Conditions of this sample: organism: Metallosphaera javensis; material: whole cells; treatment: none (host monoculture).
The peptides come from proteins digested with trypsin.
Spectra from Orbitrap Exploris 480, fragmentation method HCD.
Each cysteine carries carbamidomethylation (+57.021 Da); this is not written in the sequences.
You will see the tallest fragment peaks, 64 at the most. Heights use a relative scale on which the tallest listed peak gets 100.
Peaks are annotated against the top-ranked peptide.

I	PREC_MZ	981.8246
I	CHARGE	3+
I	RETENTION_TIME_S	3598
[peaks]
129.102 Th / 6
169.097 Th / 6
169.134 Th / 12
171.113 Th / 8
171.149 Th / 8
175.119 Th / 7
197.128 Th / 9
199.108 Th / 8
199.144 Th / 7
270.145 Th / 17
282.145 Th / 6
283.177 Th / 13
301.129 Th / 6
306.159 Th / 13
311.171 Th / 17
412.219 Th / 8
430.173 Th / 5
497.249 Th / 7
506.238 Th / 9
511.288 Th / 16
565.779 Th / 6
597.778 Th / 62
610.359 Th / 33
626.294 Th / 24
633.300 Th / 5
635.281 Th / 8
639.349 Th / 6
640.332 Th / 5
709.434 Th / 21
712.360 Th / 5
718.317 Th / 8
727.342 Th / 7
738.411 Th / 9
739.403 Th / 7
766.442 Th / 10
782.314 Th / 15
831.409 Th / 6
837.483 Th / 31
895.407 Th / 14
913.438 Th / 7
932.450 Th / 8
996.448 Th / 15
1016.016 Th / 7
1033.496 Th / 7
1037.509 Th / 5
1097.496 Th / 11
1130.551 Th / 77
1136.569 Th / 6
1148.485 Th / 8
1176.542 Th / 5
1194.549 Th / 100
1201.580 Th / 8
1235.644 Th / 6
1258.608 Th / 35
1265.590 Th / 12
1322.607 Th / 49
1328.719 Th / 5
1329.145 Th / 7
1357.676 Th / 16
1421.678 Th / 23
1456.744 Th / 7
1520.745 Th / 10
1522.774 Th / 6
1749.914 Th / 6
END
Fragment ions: 169.097 -> b(2)-18, 169.134 -> internal-PV-28, 171.113 -> internal-TP-28, 171.149 -> internal-VV-28, 175.119 -> y(1), 197.128 -> internal-PV, 199.108 -> internal-TP, 199.144 -> internal-VV, 270.145 -> b(3)-18, 283.177 -> internal-PGK, 301.129 -> internal-NW, 306.159 -> y(2), 311.171 -> internal-PVN, 412.219 -> internal-TPVN, 430.173 -> internal-NWE, 497.249 -> internal-PVNW, 506.238 -> y(4), 511.288 -> internal-PGKEV, 565.779 -> y(10)-64^2+, 597.778 -> y(10)^2+, 610.359 -> internal-PGKEVV, 626.294 -> internal-PVNWE, 633.300 -> y(11)^2+, 635.281 -> y(5), 712.360 -> b(13)^2+, 718.317 -> y(6)-64, 782.314 -> y(6), 895.407 -> y(7), 913.438 -> b(8), 932.450 -> y(8)-64, 996.448 -> y(8), 1016.016 -> y(19)^2+, 1033.496 -> y(9)-64, 1097.496 -> y(9), 1130.551 -> y(10)-64, 1176.542 -> y(10)-18, 1194.549 -> y(10), 1201.580 -> y(11)-64, 1258.608 -> y(12)-64, 1265.590 -> y(11), 1322.607 -> y(12), 1357.676 -> y(13)-64, 1421.678 -> y(13), 1456.744 -> y(14)-64, 1520.745 -> y(14), 1749.914 -> b(17)
Possible peptides:
1. VSTPVNWEPGKEVVVGAPTTLM(+15.99)EAEMR: confident
Molecular formula: C128H207N33O42S2
Calculated monoisotopic mass: 2942.4518 Da
Bond coverage: 14 of 26
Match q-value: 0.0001